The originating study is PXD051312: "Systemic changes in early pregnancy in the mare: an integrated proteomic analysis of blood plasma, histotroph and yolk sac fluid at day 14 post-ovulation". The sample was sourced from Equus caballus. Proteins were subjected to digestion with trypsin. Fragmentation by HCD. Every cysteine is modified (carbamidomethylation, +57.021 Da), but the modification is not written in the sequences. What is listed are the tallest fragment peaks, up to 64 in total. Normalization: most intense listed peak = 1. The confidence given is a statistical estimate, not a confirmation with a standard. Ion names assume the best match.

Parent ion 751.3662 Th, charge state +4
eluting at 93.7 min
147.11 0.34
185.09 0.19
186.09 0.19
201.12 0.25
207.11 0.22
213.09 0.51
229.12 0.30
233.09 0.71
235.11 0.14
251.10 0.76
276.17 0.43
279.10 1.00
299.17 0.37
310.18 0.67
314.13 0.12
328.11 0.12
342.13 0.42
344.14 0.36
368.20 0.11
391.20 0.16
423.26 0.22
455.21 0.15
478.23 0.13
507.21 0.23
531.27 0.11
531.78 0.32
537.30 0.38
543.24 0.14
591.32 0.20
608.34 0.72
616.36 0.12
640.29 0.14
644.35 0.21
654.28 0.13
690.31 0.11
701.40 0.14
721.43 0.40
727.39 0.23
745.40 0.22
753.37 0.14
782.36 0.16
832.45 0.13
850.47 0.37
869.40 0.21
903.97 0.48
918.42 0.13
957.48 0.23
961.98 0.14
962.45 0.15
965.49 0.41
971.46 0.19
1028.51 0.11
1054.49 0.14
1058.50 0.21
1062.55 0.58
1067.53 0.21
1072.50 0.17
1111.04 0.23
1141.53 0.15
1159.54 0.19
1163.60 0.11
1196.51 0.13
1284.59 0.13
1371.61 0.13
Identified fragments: 147.11 -> y1; 310.18 -> y2; 423.26 -> y3; 537.30 -> y4; 608.34 -> y5; 721.43 -> y6; 850.47 -> y7; 965.49 -> y8; 1062.55 -> y9; 531.78 -> y9 2+; 1163.60 -> y10; 903.97 -> y15 2+; 1067.53 -> y18 2+; 1111.04 -> y19 2+; 279.10 -> b2; 507.21 -> b4; 654.28 -> b5; 869.40 -> b7; 1196.51 -> b10; 1141.53 -> b19 2+; 591.32 -> y5-NH3; 832.45 -> y7-H2O; 962.45 -> b16-NH3 2+; 251.10 -> a2; 185.09 -> internal-SP; 186.09 -> internal-AN; 201.12 -> internal-DL-CO; 213.09 -> internal-PD; 229.12 -> internal-DL; 276.17 -> internal-FK; 299.17 -> internal-LAN; 314.13 -> internal-TPD; 328.11 -> internal-PDD; 342.13 -> internal-PDE; 344.14 -> internal-DLD; 368.20 -> internal-PNR; 391.20 -> internal-DFK; 455.21 -> internal-PDEL; 478.23 -> internal-DFKS; 531.27 -> internal-PNRY; 640.29 -> internal-PDELAN; 644.35 -> internal-PNRYI; 745.40 -> internal-PNRYIT
Putative peptide: YDLDFKSPDDPNRYITPDELANLYK - 99%
Calculated monoisotopic mass: 3001.4345 Da; Precursor error: +0.4 ppm